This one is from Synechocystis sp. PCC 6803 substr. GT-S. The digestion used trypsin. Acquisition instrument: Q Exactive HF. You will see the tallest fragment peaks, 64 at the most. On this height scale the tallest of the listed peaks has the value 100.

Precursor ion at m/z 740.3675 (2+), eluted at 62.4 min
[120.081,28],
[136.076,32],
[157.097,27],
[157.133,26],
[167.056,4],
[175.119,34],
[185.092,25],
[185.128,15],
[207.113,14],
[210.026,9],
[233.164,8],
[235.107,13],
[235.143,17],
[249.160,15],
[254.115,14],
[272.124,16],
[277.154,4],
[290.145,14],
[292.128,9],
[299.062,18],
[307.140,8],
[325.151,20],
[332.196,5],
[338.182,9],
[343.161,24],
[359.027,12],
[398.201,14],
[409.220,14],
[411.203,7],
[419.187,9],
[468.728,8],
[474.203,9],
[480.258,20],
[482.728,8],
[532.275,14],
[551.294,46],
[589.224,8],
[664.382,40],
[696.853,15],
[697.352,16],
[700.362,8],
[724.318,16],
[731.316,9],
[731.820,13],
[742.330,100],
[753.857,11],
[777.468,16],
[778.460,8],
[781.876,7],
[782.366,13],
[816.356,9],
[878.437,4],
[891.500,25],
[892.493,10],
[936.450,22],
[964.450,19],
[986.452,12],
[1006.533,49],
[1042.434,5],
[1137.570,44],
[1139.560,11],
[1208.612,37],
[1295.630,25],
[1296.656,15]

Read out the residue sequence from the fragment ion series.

With a charge of 2+, the precursor at m/z 740.3675 amounts to 1478.720 Da as a neutral molecule.

y series from the C-terminal end, starting value H2O + H+ (19.018):
y1 175.119: +156.101 = R
y2 338.182: +163.063 = Y
y3 409.220: +71.038 = A
y4 480.258: +71.038 = A
y5 551.294: +71.036 = A
y6 664.382: +113.088 = L/I
y7 777.468: +113.086 = L/I
y8 891.500: +114.032 = N
y9 1006.533: +115.033 = D
y10 1137.570: +131.037 = M
y11 1208.612: +71.042 = A
y12 1295.630: +87.018 = S
Last y ion to whole peptide (MH+): 184.10 = a gap consistent with P + S

We read the b series from the N-terminus, starting from a proton (1.007):
b2 185.092: +184.085 = a gap consistent with P + S
b3 272.124: +87.032 = S
b4 343.161: +71.037 = A
b5 474.203: +131.042 = M
b6 589.224: +115.021 = D
b8 816.356: +227.132 = a gap consistent with A + R, or L/I + N, or Q + V

These steps get as far as (184.085 Da)SAMDNLLAAAYR, leaving the gaps open. Any L could be I.

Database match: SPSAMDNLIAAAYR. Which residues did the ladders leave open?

- SP: calculated 184.085, observed 184.085
The peptide's calculated mass is 1478.719 Da.

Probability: 99%
Peak identities: 1006.533 (y9), 551.294 (y5), 1137.570 (y10), 664.382 (y6), 1208.612 (y11), 175.119 (y1), 136.076 (immonium Y), 157.097 (a2), 157.133 (int IA-CO), 1295.630 (y12), 185.092 (b2), 891.500 (y8), 343.161 (b4), 480.258 (y4), 325.151 (b4-H2O), 777.468 (y7), 697.352 (y13++ isotope), 272.124 (b3), 696.853 (y13++), 185.128 (int IA), 207.113 (int AY-CO), 254.115 (b3-H2O), 409.220 (y3), 235.107 (int AY), 338.182 (y2), 816.356 (b8), 474.203 (b5), 589.224 (b6)